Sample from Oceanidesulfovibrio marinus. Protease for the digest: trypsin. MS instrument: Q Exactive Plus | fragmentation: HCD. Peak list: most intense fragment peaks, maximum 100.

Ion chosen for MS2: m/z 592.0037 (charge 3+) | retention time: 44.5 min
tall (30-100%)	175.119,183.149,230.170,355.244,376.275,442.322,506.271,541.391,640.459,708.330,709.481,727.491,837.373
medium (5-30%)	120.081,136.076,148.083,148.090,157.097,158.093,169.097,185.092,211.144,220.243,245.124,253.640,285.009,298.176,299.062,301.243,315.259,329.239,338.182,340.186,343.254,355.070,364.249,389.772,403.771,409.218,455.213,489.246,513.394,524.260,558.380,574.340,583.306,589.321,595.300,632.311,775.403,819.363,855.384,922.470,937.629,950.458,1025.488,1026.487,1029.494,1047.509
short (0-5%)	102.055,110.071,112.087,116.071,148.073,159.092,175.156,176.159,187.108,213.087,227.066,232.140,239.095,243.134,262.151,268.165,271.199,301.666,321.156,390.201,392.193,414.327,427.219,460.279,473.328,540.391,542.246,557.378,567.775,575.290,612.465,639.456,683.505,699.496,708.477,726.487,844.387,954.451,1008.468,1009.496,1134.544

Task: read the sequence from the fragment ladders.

Given a precursor m/z of 592.0037 and a charge of 3+, the neutral mass equals 1772.989 Da.

Take water plus a proton (19.018) as the start and read the y series from the C-terminus:
y1 175.119: +156.101 = R
y2 338.182: +163.063 = Y
y3 409.218: +71.036 = A
y4 506.271: +97.053 = P
y6 708.330: +202.059 = a gap that may be A + M, or D + S (this step gives no order)
y7 837.373: +129.043 = E
y8 950.458: +113.085 = L/I
y9 1047.509: +97.051 = P
y10 1134.544: +87.035 = S
Remainder from the last y ion to MH+: 639.45 = an unassigned stretch

b series (read from the N-terminus; start 1.007, a proton):
b1 343.254: +342.247 = L/I with the terminal +229.16
b2 442.322: +99.068 = V
b3 541.391: +99.069 = V
b4 640.459: +99.068 = V
b5 727.491: +87.032 = S
b7 937.629: +210.138 = a gap that may be L/I + P (this step gives no order)

What the steps support is [TMT6plex]-LVVVSPLE[gap 202.059]PAYR; they leave the rest open. L = Leu or Ile.

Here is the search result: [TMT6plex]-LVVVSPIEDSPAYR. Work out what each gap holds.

- DS: calculated 202.059, observed 202.059
Total: 1772.988 Da calculated, 1772.989 Da from the precursor.

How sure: 0.99
Annotation: 102.055 Imm-E, 112.087 Imm-R-NH3, 136.076 Imm-Y, 157.097 internal SP-CO, 158.093 y1-NH3, 169.097 internal PA, 175.119 y1, 183.149 internal PI-CO, 185.092 internal SP, 187.108 internal VS, 211.144 internal PI, 230.170 intact tag, 243.134 internal IE, 245.124 y4-NH3(2+), 253.640 y4(2+), 298.176 internal SPI, 315.259 a1, 321.156 y2-NH3, 338.182 y2, 340.186 internal PIE, 343.254 b1, 392.193 y3-NH3, 409.218 y3, 414.327 a2, 427.219 internal SPIE, 442.322 b2, 455.213 internal PIED, 489.246 y4-NH3, 506.271 y4, 513.394 a3, 524.260 y9(2+), 541.391 b3, 542.246 internal PIEDS, 567.775 y10(2+), 575.290 y5-H2O, 612.465 a4, 640.459 b4, 699.496 a5, 708.330 y6, 709.481 b5-H2O, 727.491 b5, 819.363 y7-H2O, 837.373 y7, 937.629 b7, 950.458 y8, 1029.494 y9-H2O, 1047.509 y9, 1134.544 y10
Looks chimeric with: [TMT6plex]-VMEWFSR, charge 2, m/z 592.31; its peaks: 262.151 y2, 460.279 b2, 589.321 b3, 595.300 y4, 775.403 b4, 855.384 y6, 922.470 b5, 1009.496 b6